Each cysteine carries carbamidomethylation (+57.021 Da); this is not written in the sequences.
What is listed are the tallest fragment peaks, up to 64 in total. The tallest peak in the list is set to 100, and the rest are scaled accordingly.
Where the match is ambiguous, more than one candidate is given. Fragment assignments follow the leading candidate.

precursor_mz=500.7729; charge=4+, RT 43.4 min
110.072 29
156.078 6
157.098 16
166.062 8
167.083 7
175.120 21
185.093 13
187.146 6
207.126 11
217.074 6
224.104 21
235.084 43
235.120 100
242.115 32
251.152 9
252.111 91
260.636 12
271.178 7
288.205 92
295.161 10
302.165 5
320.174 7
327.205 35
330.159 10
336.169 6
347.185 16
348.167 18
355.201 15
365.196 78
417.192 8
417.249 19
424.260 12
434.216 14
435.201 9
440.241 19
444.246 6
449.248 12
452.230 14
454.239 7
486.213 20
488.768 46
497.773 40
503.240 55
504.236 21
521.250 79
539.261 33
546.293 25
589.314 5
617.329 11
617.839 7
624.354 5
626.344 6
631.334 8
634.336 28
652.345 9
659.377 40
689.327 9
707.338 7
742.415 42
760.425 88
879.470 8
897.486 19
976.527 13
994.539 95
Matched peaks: 175.120 = y1, 288.205 = y2, 417.249 = y3, 546.293 = y4, 659.377 = y5, 760.425 = y6, 897.486 = y7, 449.248 = y7²⁺, 994.539 = y8, 497.773 = y8²⁺, 626.344 = y11²⁺, 252.111 = b2, 365.196 = b3, 452.230 = b4, 539.261 = b5, 652.345 = b6, 271.178 = y2-NH3, 742.415 = y6-H2O, 879.470 = y7-H2O, 440.241 = y7-H2O²⁺, 976.527 = y8-H2O, 488.768 = y8-H2O²⁺, 235.084 = b2-NH3, 347.185 = b3-H2O, 348.167 = b3-NH3, 434.216 = b4-H2O, 435.201 = b4-NH3, 521.250 = b5-H2O, 634.336 = b6-H2O, 624.354 = a6, 157.098 = internal-PS-CO, 167.083 = internal-PS-H2O, 185.093 = internal-PS, 207.126 = internal-PH-CO, 224.104 = internal-PSG-H2O, 235.120 = internal-PH, 242.115 = internal-PSG, 251.152 = internal-HL, 336.169 = internal-PHT, 355.201 = internal-IPSG, 589.314 = internal-PSGLPH, 707.338 = internal-PHTLEE, 110.072 = Imm-H
Candidate sequences:
  NHLSSIPSGLPHTLEELR (confidence 0.99)
Chemical formula: C87H142N26O28
Intensity explained: 83%
Cleavages seen: 14 of 17

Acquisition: Origin (species): Homo sapiens. The enzyme used for digestion was trypsin. Frag. method: HCD.